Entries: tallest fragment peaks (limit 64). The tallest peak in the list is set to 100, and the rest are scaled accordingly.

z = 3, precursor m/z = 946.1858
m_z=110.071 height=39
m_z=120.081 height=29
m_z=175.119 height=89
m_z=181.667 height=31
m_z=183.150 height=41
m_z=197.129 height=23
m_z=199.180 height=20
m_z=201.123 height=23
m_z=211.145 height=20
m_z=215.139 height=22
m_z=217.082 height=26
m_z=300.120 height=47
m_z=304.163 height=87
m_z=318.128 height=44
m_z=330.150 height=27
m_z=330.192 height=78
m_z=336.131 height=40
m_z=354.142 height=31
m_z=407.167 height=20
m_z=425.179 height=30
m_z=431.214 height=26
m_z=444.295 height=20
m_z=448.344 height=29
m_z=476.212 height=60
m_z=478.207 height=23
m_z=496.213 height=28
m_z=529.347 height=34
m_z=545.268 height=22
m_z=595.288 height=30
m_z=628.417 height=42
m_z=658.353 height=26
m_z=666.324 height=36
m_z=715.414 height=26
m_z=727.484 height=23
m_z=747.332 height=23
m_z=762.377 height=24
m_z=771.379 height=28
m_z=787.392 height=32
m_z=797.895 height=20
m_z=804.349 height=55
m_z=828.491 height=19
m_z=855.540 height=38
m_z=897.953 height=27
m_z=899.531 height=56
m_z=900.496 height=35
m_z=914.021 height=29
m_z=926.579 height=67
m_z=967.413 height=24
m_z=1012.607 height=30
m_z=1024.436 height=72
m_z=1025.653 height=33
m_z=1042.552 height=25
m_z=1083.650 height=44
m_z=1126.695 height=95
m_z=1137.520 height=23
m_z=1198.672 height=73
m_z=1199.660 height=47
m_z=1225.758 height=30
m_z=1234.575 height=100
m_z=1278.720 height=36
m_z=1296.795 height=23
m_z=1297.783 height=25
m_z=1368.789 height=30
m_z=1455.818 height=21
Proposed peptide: ESHAAVAPHLGVNAADAVTVAQVAIGVLR, very strong, 99%
Modifications: none
Formula: C124H206N38O38
Monoisotopic mass: 2835.5355 Da
Mass error: +0.0 ppm
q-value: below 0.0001
Species: Mycobacterium tuberculosis
Residues the ladder does not order: E1-S2, P8-D16, A24-I25, G26-L28
Labelled peaks:
mz,ion
175.12,y1
444.30,y4
628.42,y6
727.48,y7
855.54,y8
926.58,y9
1025.65,y10
1126.70,y11
1225.76,y12
1296.80,y13
217.08,b2
354.14,b3
425.18,b4
496.21,b5
595.29,b6
666.32,b7
336.13,b3-H2O
407.17,b4-H2O
478.21,b5-H2O
762.38,b16-NH3(2+)
797.90,b17-NH3(2+)
897.95,b19-NH3(2+)
110.07,immonium H
Further peaks fit a co-eluting peptide: TDTLVDELTADITNTPLGYGGVDGDER [z=3] - y2 304.16, b3 318.13, b4 431.21, y4 476.21, y7 747.33, y8 804.35, y9 967.41, y10 1024.44, y11 1137.52, y12 1234.58

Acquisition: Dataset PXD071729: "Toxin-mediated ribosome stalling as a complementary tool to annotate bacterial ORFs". The sample was obtained from Mycobacterium tuberculosis H37Rv. The enzyme used for digestion was trypsin. MS/MS acquired on Orbitrap Eclipse.